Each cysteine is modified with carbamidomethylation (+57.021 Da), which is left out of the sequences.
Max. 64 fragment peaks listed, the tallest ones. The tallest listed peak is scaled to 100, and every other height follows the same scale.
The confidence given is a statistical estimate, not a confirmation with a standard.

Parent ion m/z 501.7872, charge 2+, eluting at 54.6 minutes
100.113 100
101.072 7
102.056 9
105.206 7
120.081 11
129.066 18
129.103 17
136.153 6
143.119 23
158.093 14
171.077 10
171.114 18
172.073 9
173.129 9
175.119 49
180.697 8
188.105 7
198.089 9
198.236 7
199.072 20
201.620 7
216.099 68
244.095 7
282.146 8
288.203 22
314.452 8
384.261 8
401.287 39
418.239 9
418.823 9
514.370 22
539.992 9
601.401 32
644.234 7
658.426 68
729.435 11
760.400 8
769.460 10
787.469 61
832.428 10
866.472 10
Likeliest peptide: TNEGSILIR, fairly high
Chemical formula: C42H75N13O15
Monoisotopic mass: 1001.5506 Da
Cleavages seen: 7 of 8
Cleavage: one end was not made by the enzyme
Peaks accounted for:
100.113 100 unassigned
101.072 7 unassigned
102.056 9 Imm-E
105.206 7 unassigned
120.081 11 unassigned
129.066 18 unassigned
129.103 17 unassigned
136.153 6 unassigned
143.119 23 unassigned
158.093 14 y1-NH3
171.077 10 unassigned
171.114 18 unassigned
172.073 9 unassigned
173.129 9 unassigned
175.119 49 y1
180.697 8 unassigned
188.105 7 a2
198.089 9 b2-H2O
198.236 7 unassigned
199.072 20 b2-NH3
201.620 7 unassigned
216.099 68 b2
244.095 7 NE internal
282.146 8 unassigned
288.203 22 y2
314.452 8 unassigned
384.261 8 y3-NH3
401.287 39 y3
418.239 9 unassigned
418.823 9 unassigned
514.370 22 y4
539.992 9 unassigned
601.401 32 y5
644.234 7 unassigned
658.426 68 y6
729.435 11 unassigned
760.400 8 unassigned
769.460 10 y7-H2O
787.469 61 y7
832.428 10 unassigned
866.472 10 unassigned

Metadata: The study's record names Physcomitrium patens and Arabidopsis thaliana. The peptides result from digestion with trypsin. Instrument of acquisition: Q Exactive.